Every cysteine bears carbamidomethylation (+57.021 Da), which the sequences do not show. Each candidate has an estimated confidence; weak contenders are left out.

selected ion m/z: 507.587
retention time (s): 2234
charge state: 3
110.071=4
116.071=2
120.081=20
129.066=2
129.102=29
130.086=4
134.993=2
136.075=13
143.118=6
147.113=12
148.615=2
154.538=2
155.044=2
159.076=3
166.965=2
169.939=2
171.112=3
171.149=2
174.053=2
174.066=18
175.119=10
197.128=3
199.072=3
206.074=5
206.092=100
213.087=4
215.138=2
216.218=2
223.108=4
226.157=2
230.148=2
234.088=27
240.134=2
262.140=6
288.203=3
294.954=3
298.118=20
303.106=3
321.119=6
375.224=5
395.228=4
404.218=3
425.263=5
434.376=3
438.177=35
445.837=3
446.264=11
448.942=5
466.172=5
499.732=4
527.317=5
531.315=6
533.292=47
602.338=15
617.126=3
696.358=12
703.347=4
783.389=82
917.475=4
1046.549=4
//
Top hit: YYRASPSYSALDK - secure
Molecular formula: C69H101N17O22
Backbone bonds with an ion: 7 of 12
Protein: Homeobox protein Hox-C10 (HOXC10, Q9NYD6)
Organism: Homo sapiens
Labelled peaks:
m/z 129.102: y1-H2O
m/z 130.086: y1-NH3
m/z 136.075: immonium Y
m/z 147.113: y1
m/z 262.140: y2
m/z 375.224: y3
m/z 446.264: y4
m/z 533.292: y5
m/z 696.358: y6
m/z 783.389: y7

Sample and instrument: The sample under study is from Homo sapiens. MS2 fragmentation method: HCD.